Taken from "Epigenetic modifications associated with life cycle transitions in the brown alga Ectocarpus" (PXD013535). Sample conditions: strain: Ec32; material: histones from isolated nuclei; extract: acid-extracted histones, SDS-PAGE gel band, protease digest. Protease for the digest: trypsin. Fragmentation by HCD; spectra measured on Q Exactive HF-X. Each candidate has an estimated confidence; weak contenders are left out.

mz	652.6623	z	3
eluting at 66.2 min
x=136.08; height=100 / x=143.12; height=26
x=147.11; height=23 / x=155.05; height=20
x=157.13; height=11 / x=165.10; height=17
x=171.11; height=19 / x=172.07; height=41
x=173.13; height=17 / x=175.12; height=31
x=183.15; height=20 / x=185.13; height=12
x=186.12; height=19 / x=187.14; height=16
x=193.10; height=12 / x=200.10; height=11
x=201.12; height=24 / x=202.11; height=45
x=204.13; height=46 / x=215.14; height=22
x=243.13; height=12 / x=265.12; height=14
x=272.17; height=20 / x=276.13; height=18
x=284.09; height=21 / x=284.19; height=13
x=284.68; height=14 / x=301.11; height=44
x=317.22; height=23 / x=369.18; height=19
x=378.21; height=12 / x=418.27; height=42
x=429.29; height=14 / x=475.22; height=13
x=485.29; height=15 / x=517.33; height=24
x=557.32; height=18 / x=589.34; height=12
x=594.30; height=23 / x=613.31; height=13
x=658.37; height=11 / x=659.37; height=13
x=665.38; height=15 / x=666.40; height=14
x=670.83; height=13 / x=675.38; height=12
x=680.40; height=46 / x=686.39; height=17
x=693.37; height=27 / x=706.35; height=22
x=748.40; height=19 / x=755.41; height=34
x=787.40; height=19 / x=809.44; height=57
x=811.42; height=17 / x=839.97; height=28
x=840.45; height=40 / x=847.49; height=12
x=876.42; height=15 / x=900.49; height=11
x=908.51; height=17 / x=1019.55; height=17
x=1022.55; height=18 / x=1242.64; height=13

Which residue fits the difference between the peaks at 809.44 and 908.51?
The gap comes to 99.07. The residue that fits is valine (V), residue mass 99.07.

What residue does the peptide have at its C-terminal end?
Lysine (K)

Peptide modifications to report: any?
No, nothing to report.

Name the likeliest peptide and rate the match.
GNELTAQGYNVEYVTIGK
Estimated confidence: 0.99
Could also be: none close

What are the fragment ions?
147.11 y1; 204.13 y2; 317.22 y3; 418.27 y4; 517.33 y5; 680.40 y6; 809.44 y7; 908.51 y8; 1022.55 y9; 1242.64 y11; 172.07 b2; 301.11 b3; 186.12 y2-H2O; 201.12 y4-NH3 2+; 613.31 y11-NH3 2+; 155.05 b2-NH3; 284.09 b3-NH3; 143.12 int IG-CO; 171.11 int IG; 187.14 int LT-CO; 200.10 int AQ; 215.14 int LT; 243.13 int EL; 136.08 Imm-Y